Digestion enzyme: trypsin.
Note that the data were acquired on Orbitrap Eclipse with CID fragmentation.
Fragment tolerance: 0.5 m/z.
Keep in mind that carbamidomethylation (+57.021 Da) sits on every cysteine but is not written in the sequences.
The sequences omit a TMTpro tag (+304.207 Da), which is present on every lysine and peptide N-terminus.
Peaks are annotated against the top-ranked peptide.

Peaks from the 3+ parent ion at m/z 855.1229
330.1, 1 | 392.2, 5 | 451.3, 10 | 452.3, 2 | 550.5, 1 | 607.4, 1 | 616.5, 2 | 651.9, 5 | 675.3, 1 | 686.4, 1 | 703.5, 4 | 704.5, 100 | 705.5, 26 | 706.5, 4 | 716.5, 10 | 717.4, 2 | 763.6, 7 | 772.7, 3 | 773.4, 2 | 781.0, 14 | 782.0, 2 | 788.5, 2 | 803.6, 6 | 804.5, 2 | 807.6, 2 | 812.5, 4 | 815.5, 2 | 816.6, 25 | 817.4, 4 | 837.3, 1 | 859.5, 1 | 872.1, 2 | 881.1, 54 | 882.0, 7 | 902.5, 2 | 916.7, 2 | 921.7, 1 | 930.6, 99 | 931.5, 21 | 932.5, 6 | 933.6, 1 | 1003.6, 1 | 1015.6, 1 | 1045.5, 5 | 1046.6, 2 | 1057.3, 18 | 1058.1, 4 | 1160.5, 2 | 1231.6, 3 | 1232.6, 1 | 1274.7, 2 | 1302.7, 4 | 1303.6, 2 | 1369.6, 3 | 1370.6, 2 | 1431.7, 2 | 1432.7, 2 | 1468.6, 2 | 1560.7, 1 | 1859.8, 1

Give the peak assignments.
- y(1) +K, 451.3
- y(3) +GV, 607.4
- y(4) +P, 704.5
- y(5) +V, 803.6
- y(7) +AE, 1003.6
- b(1) +S, 392.2
- b(4) +PGE, 675.3
- b(5) +L, 788.5
- b(6) +A, 859.5
- b(7) +W, 1045.5
- b(9) +DA, 1231.6
- b(9)²⁺, 616.5
- b(10) +A, 1302.7
- b(10)²⁺, 651.9
- b(11) +E, 1431.7
- b(11)²⁺, 716.5
- b(12)²⁺ +E, 781.0
- b(13)²⁺ +A, 816.6
- b(14)²⁺ +E, 881.1
- b(15)²⁺ +V, 930.6
- b(18)²⁺ +PGV, 1057.3
- a(10), 1274.7
- y(1) M+1, 452.3
- y(4) M+1, 705.5
- y(5) M+1, 804.5
- b(7) M+1, 1046.6
- b(9) M+1, 1232.6
- b(10) M+1, 1303.6
- b(11) M+1, 1432.7

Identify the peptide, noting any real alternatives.
SPGELAWDAAEEAEVPGVK
Confidence: very strong
Next best: n/a

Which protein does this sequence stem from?
Chloride intracellular channel protein 6 (CLIC6, Q96NY7), residues 322 to 340.

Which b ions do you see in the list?
b1, b4, b5, b6, b7, b9, b10, b11, b12, b13, b14, b15 and b18.